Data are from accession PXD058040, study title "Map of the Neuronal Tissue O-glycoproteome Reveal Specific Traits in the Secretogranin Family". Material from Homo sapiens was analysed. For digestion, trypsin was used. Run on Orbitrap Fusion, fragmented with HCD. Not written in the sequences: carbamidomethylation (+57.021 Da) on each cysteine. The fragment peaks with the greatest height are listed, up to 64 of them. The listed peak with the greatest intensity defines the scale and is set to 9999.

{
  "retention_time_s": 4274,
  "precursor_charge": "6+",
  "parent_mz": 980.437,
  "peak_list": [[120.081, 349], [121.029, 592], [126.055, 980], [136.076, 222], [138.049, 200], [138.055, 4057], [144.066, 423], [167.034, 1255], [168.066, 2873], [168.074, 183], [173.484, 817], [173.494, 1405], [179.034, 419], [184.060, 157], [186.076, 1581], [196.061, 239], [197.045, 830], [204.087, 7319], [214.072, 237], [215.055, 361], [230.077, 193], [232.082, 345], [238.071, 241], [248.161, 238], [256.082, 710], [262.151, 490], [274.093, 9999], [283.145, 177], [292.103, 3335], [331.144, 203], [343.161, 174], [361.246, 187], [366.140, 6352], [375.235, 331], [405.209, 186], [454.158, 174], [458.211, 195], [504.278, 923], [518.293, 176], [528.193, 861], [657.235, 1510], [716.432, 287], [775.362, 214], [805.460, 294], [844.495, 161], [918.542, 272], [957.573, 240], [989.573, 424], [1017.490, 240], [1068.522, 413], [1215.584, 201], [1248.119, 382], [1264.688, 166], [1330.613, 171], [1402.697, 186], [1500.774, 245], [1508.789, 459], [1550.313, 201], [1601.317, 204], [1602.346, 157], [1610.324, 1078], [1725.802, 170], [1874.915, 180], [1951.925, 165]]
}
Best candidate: VVHAVEVALATFNAESN[Glycan:HexNAc5Hex6NeuAc3]GSYLQLVEISR - 0.90
PTMs: an N-glycan of composition HexNAc5Hex6NeuAc3 on N17; Calculated monoisotopic mass: 5876.5666 Da; Cleavages seen: 10 of 27; Protein: Alpha-2-HS-glycoprotein (AHSG, P12763); Observed mass: 5876.578 Da; Stretches of unproven order: V1-A8, T11-N17, G18-Y20, L23-V24, S27-R28
Labelled peaks: y_2 262.151; y_3 375.235; y_4 504.278; y_6 716.432; y_7 844.495; y_8 957.573; y_11 1264.688; b_8 805.460; b_9 918.542; b_10 989.573; HexNAc fragment 138.055; HexNAc fragment 144.066; HexNAc-2H2O 168.066; HexNAc-H2O 186.076; HexNAc 204.087; NeuAc-H2O 274.093; NeuAc 292.103; HexHexNAc 366.140; Hex2HexNAc 528.193; HexHexNAcNeuAc 657.235; Y0^2+ 1508.789; Y1^2+ 1610.324; immonium F 120.081; immonium Y 136.076